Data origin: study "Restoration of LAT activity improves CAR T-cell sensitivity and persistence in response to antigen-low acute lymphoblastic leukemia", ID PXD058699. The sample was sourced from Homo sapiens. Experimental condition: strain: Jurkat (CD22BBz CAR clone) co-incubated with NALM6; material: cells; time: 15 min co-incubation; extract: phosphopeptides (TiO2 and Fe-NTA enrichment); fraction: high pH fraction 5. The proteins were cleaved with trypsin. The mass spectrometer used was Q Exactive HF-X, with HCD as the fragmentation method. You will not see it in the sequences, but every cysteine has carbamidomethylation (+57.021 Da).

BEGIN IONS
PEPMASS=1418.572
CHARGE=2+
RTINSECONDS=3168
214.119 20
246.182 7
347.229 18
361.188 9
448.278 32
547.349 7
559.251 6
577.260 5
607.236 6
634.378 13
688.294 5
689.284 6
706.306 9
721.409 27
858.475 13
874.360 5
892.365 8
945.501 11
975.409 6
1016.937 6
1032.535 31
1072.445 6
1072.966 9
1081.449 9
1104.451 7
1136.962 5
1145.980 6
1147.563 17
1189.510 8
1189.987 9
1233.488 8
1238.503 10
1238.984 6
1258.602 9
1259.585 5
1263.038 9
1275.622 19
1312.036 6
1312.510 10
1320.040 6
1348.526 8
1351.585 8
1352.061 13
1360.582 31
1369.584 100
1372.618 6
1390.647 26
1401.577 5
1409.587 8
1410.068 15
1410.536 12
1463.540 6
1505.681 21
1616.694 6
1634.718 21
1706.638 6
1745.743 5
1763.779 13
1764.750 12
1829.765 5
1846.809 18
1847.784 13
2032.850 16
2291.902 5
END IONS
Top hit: VNFSEEGET(ph)EEDDQDSSHSSVTTVK (confident)
Elemental formula: C111H171N30O55P | Theoretical neutral mass: 2835.1244 Da | Explained intensity: 76% | Protein's organism: Homo sapiens
Fragment assignments: 214.119 -> b2, 246.182 -> y2, 347.229 -> y3, 361.188 -> b3, 448.278 -> y4, 547.349 -> y5, 559.251 -> b5-18, 577.260 -> b5, 634.378 -> y6, 688.294 -> b6-18, 689.284 -> b6-17, 706.306 -> b6, 721.409 -> y7, 858.475 -> y8, 874.360 -> b8-18, 892.365 -> b8, 945.501 -> y9, 975.409 -> b9-98, 1016.937 -> y19-98^2, 1032.535 -> y10, 1081.449 -> y20-98^2, 1104.451 -> b10-98, 1145.980 -> y21-98^2, 1147.563 -> y11, 1189.510 -> y22-98^2, 1233.488 -> b11-98, 1258.602 -> y12-17, 1263.038 -> y23-98^2, 1275.622 -> y12, 1320.040 -> y24-98^2, 1348.526 -> b12-98, 1369.584 -> precursor-98^2, 1390.647 -> y13, 1410.068 -> precursor-17^2, 1463.540 -> b13-98, 1505.681 -> y14, 1616.694 -> y15-18, 1634.718 -> y15, 1706.638 -> b15-98, 1745.743 -> y16-18, 1763.779 -> y16, 1846.809 -> y17-98, 2032.850 -> y19-98